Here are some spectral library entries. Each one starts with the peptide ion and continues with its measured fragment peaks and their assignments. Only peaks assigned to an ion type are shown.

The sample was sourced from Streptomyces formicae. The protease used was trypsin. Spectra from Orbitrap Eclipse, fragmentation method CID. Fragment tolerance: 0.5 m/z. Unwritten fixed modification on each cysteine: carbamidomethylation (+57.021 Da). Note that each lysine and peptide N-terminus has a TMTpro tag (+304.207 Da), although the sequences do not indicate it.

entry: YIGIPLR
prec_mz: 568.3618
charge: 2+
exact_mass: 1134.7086
mass: [175.03, 271.13, 368.26, 385.24, 440.27, 468.25, 553.38, 555.36, 559.34, 581.38, 638.40, 668.48, 723.47, 751.52, 752.44, 848.56, 961.59]
int: [93, 20, 378, 179, 44, 297, 17, 193, 186, 149, 178, 312, 89, 1000, 46, 27, 424]
ann: ["y1", "y2-NH3", "y3-NH3", "y3", "a1", "b1", "a2", "y5", "precursor-H2O++", "b2", "b3", "y6", "a4", "b4", "b4 isotope", "b5", "b6"]
Conf.: 0.99

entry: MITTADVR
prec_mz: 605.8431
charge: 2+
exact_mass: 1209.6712
mass: [257.09, 274.18, 436.22, 549.28, 596.92, 775.38, 937.50, 938.50]
int: [20, 533, 38, 28, 67, 22, 1000, 88]
ann: ["y2-NH3", "y2", "b1", "b2", "precursor-H2O++", "y7", "b6", "b6 isotope"]
Conf.: 0.99

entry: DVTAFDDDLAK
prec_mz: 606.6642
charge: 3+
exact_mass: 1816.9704
mass: [419.69, 420.23, 451.33, 452.29, 504.31, 505.28, 519.34, 522.39, 523.35, 564.20, 592.23, 620.38, 635.40, 648.83, 675.35, 684.37, 691.35, 838.42, 839.41, 865.37, 1183.52, 1184.49]
int: [26, 18, 834, 82, 32, 119, 28, 664, 85, 27, 139, 37, 47, 664, 48, 1000, 90, 68, 23, 20, 154, 57]
ann: ["b5++", "b1", "y1", "y1 isotope", "y2-H2O", "y2-NH3", "b2", "y2", "y2 isotope", "y7++", "b8++", "b3", "y3", "b9++", "b10-H2O++", "b10++", "b4", "b5", "b5 isotope", "y5", "b8", "b8 isotope"]
Conf.: 0.99

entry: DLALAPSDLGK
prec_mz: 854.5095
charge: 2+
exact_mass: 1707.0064
mass: [420.20, 451.28, 508.31, 604.37, 621.39, 689.41, 699.38, 717.42, 718.56, 736.48, 788.45, 789.29, 805.50, 845.47, 920.54, 921.52, 991.53, 1087.55, 1088.52, 1104.68, 1105.61, 1175.66, 1200.82, 1288.72, 1289.80]
int: [174, 52, 106, 222, 381, 77, 53, 487, 40, 61, 876, 64, 42, 117, 1000, 62, 352, 326, 46, 190, 45, 102, 103, 257, 53]
ann: ["b1", "y1", "y2", "b3", "y3", "a4", "b4-H2O", "b4", "b4 isotope", "y4", "b5", "b5 isotope", "y5-H2O", "precursor-H2O++", "y6", "y6 isotope", "y7", "b8", "b8 isotope", "y8", "y8 isotope", "y9", "b9", "y10", "y10 isotope"]
Conf.: 0.99

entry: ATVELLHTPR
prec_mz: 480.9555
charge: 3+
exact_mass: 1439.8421
mass: [255.58, 272.18, 303.22, 353.22, 368.67, 373.19, 409.74, 459.33, 475.01, 492.23, 510.28, 511.22, 534.83, 576.36, 585.33, 623.41, 624.38, 705.40, 706.39, 736.42, 818.49, 819.46, 931.60]
int: [92, 46, 182, 95, 65, 113, 309, 41, 1000, 43, 353, 70, 94, 90, 42, 181, 29, 266, 60, 28, 251, 75, 80]
ann: ["y4++", "y2", "y5-H2O++", "b4++", "y6++", "y3", "b5++", "b2-H2O", "precursor-H2O+++", "y4-H2O", "y4", "y4 isotope", "b7++", "b3", "b8++", "y5", "y5 isotope", "b4", "b4 isotope", "y6", "b5", "b5 isotope", "b6"]
Conf.: 0.99

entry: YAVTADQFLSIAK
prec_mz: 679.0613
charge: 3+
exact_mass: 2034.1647
mass: [451.28, 452.32, 504.32, 521.27, 522.36, 523.26, 527.24, 600.76, 635.45, 638.41, 657.34, 691.79, 700.86, 722.44, 748.37, 748.93, 757.40, 792.92, 1053.57]
int: [434, 84, 38, 40, 857, 108, 59, 245, 71, 33, 272, 150, 121, 81, 1000, 513, 90, 507, 37]
ann: ["y1", "y1 isotope", "y2-H2O", "b2-H2O", "y2", "y2 isotope", "b7++", "b8++", "y3", "b3", "b9++", "b10-H2O++", "b10++", "y4", "b11-H2O++", "y11++", "b11++", "b12++", "b7"]
Conf.: 0.99